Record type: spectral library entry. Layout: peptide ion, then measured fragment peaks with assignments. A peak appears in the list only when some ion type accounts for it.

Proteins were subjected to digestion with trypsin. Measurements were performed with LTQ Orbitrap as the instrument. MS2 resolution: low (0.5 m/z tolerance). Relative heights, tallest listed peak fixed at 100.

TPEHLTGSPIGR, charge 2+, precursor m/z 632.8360
232.2	4	y2+
310.3	12	b3-H2O+
442.4	22	y4+
443.4	7	y4+ isotope
447.3	5	b4-H2O+
465.2	13	b4+
469.6	94	y9++
529.5	12	y5+
530.4	4	y5+ isotope
534.1	49	y10++
560.3	11	b5-H2O+
568.5	4	y6-H2O+
578.4	34	b5+
579.4	12	b5+ isotope
582.7	21	y11++
586.4	45	y6+
587.5	11	y6+ isotope
623.9	72	precursor-H2O++
661.4	6	b6-H2O+
669.5	4	y7-H2O+
679.3	16	b6+
680.5	8	b6+ isotope
687.5	100	y7+
688.5	26	y7+ isotope
736.4	6	b7+
800.6	47	y8+
801.6	20	y8+ isotope
937.6	32	y9+
938.6	16	y9+ isotope
1066.6	9	y10+
1067.5	5	y10+ isotope
1090.7	4	b11+
P(correct): 0.99

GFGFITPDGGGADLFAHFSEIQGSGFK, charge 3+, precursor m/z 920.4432
381.1	4	a4+
408.9	5	b4+
522.2	10	b5+
523.1	3	b5+ isotope
605.2	10	b6-H2O+ or y6-H2O+
623.2	14	y6+ or b6+
852.7	10	y25+++
962.8	3	y19++
1020.4	3	y20++
1068.8	54	y21++ or b21++
1119.7	100	y22++
1175.7	23	y23++
1278.2	3	y25++
P(correct): 0.99

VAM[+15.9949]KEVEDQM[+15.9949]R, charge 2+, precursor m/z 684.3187
450.3	92	y3+
451.1	25	y3+ isotope
548.3	18	y4-NH3+
565.3	87	y4+
566.4	19	y4+ isotope
575.3	22	b5+
793.4	64	y6+
794.5	15	y6+ isotope
803.4	37	b7+
804.5	18	b7+ isotope
901.5	17	b8-NH3+
918.5	100	b8+
919.5	24	b8+ isotope
922.5	45	y7+
923.5	22	y7+ isotope
P(correct): 0.99

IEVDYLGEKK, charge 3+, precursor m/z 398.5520
215.1	11	a2+
243.0	16	b2+
275.2	4	y2+
369.5	13	y6++
427.0	4	y7++
461.3	9	y4+
462.3	2	y4+ isotope
476.5	100	y8++
531.8	9	y9-H2O++
541.1	46	y9++
620.1	5	b5+
P(correct): 0.99

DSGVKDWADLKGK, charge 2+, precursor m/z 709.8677
204.1	2	y2+
242.0	3	b3-H2O+
260.0	2	b3+
358.9	4	b4+
445.3	15	y4+
446.3	5	y4+ isotope
580.3	3	y10++
584.1	3	b6-H2O+
602.3	15	b6+
603.3	2	b6+ isotope
609.0	9	y11++
652.5	61	y12++
701.0	100	precursor-H2O++
788.3	2	b7+
817.3	16	y7+
818.3	7	y7+ isotope
859.2	4	b8+
860.4	3	b8+ isotope
932.5	22	y8+
957.2	2	b9-NH3+
974.1	23	b9+
975.2	8	b9+ isotope
1060.4	7	y9+
1061.4	5	y9+ isotope
1087.2	10	b10+
1088.2	6	b10+ isotope
1215.2	13	b11+
1216.3	7	b11+ isotope
P(correct): 0.99

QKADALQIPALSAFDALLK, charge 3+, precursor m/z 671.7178
378.0	6	b7++
434.8	75	b8++
483.0	5	b9++
518.8	18	b10++
559.3	10	y5+
566.2	6	b11-H2O++
573.3	100	y11++
618.9	39	b12++
630.3	17	y12++
645.4	17	b13-H2O++
654.2	35	b13++
706.2	32	y6+
707.4	12	y6+ isotope
727.8	12	b14++
738.3	10	b7-NH3+
755.2	33	b7+
756.3	8	b7+ isotope
777.3	28	y7+
778.3	9	y7+ isotope
820.9	10	b16++
850.4	14	b8-H2O+
864.3	40	y8+
865.3	18	y8+ isotope
868.3	89	b8+
869.4	38	b8+ isotope
877.2	19	b17++
934.0	42	b18++
1048.4	5	y10+
1145.4	91	y11+
1146.3	46	y11+ isotope
P(correct): 0.99